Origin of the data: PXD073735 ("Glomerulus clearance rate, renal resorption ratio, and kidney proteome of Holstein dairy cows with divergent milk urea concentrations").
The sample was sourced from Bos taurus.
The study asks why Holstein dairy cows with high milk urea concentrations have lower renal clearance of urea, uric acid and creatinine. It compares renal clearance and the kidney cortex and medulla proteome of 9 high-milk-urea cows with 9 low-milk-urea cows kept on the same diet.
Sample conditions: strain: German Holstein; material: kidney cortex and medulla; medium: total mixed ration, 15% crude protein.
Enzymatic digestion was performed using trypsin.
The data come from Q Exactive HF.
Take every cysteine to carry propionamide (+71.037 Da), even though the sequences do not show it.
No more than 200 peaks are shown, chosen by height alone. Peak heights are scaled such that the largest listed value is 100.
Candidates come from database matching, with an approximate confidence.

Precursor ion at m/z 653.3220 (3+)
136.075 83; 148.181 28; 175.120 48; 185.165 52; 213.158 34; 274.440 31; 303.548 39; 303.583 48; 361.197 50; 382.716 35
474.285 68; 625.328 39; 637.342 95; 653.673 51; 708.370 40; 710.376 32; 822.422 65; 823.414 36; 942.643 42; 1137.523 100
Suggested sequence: VLYSNMLGEENAYLWR (confidence 99%)
Chemical formula: C89H132N22O26S | Theoretical neutral mass: 1956.9404 Da | Mass error: +1.9 ppm
Fragment matches: 136.075 imm Y | 175.120 y1 | 185.165 a2 | 213.158 b2 | 361.197 y2 | 474.285 y3 | 637.342 y4 | 708.370 y5 | 822.422 y6 | 1137.523 y9